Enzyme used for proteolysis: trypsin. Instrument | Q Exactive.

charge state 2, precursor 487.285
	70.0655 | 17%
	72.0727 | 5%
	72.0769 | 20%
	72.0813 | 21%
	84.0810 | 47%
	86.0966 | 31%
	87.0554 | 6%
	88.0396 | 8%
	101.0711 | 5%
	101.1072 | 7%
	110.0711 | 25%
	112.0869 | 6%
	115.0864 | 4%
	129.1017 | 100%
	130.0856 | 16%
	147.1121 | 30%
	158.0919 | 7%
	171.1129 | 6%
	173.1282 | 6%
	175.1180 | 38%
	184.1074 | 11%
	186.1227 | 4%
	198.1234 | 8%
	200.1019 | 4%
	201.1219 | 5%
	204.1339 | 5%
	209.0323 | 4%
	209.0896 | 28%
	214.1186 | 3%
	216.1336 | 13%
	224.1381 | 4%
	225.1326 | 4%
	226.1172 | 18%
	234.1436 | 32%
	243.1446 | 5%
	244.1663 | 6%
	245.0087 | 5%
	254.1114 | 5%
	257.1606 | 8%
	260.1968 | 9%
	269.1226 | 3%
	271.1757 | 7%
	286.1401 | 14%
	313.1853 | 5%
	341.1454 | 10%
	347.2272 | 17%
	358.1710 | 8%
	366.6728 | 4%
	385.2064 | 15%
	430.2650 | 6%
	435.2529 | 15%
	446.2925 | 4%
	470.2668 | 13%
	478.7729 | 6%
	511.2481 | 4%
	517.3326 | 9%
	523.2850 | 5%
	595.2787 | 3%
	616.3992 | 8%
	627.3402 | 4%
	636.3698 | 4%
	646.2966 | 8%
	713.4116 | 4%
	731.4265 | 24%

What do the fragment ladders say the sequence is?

From precursor m/z 487.285 and charge 2+, the neutral mass comes to 972.555 Da.

Beginning at water plus a proton (19.018), read the y ions from the C-terminus:
y1 147.1121: +128.0943 = K
y2 234.1436: +87.0315 = S
y3 347.2272: +113.0836 = L/I
y4 446.2925: +99.0653 = V
y5 517.3326: +71.0401 = A
y6 616.3992: +99.0666 = V
y7 731.4265: +115.0273 = D
From the end of the y ladder to the whole peptide (MH+): 242.14 = a gap that fits E + L/I, or K + N (order open)

The b series goes from the N-terminus, and its starting value is a proton (1.007):
b2 243.1446: +242.1373 = a gap that fits E + L/I, or K + N (order open)
b3 358.1710: +115.0264 = D
b? 627.3402: +269.1692 = a gap that fits L/I + R (order open)
What is left from the last b ion to MH+ less water: 328.21 = a gap of unknown composition

These singly charged ions give only part of the sequence: [242.1373]DVAVLSK. L = Leu or Ile.

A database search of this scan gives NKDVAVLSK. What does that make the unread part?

242.1373 = NK (calculated 242.138)
The peptide's calculated mass is 972.560 Da.

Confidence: 99%
Annotation: 72.0813 (V immonium) | 84.0810 (K-NH3 immonium) | 86.0966 (L/I immonium) | 87.0554 (a(1)) | 88.0396 (D immonium) | 101.1072 (K immonium) | 129.1017 (y(1)-H2O) | 130.0856 (y(1)-NH3) | 147.1121 (y(1)) | 216.1336 (y(2)-H2O) | 225.1326 (b(2)-H2O) | 226.1172 (b(2)-NH3) | 234.1436 (y(2)) | 243.1446 (b(2)) | 286.1401 (int DVA) | 341.1454 (b(3)-NH3) | 347.2272 (y(3)) | 358.1710 (b(3)) | 385.2064 (int DVAV) | 430.2650 (y(8)^2) | 446.2925 (y(4)) | 478.7729 (precursor-NH3^2) | 511.2481 (b(5)-NH3) | 517.3326 (y(5)) | 616.3992 (y(6)) | 627.3402 (b(6)) | 713.4116 (y(7)-H2O) | 731.4265 (y(7))